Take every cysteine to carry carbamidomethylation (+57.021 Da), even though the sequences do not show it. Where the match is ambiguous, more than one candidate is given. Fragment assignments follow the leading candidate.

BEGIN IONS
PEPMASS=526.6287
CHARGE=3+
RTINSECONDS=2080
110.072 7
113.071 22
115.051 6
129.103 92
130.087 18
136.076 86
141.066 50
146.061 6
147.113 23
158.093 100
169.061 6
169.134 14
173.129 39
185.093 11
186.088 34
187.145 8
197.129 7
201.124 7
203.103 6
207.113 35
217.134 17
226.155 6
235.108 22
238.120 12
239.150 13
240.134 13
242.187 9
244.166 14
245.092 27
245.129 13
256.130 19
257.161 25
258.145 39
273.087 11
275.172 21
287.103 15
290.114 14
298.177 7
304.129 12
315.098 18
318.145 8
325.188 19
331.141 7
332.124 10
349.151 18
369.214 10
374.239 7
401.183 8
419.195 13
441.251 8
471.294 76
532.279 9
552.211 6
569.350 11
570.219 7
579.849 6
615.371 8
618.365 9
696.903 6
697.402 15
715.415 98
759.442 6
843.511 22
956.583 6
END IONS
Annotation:
* 158.093 = a2
* 715.415 = y6
* 129.103 = y1-H2O
* 136.076 = imm. Y
* 471.294 = y4
* 258.145 = y2-NH3
* 207.113 = int AY-CO
* 186.088 = b2
* 257.161 = y2-H2O
* 147.113 = y1
* 235.108 = int AY
* 843.511 = y7
* 275.172 = y2
* 325.188 = int PVQ
* 349.151 = b3
* 130.087 = y1-NH3
* 217.134 = int PF-CO
* 169.134 = int PV-CO
* 245.129 = int PF
* 185.093 = int TT-H2O
* 332.124 = b3-NH3
* 618.365 = y5
* 242.187 = int IK
* 615.371 = y11²⁺
* 441.251 = int PFPV
* 331.141 = b3-H2O
* 197.129 = int PV
* 374.239 = y3
* 169.061 = b2-NH3
* 696.903 = y12²⁺
* 203.103 = int TT
* 226.155 = int KP
* 579.849 = y10²⁺
Leading candidate: NAYATTIKPFPVQK
Confidence: 0.99
Other contenders: none close
Modifications: none
Formula: C74H116N18O20
Calculated monoisotopic mass: 1576.8613 Da
Precursor error: +1.9 ppm
Source protein: Pantetheine hydrolase VNN2 (VNN2, O95498)
Species: Homo sapiens
Observed mass: 1576.864 Da

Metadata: Sample origin: Homo sapiens. Precursors were fragmented using HCD.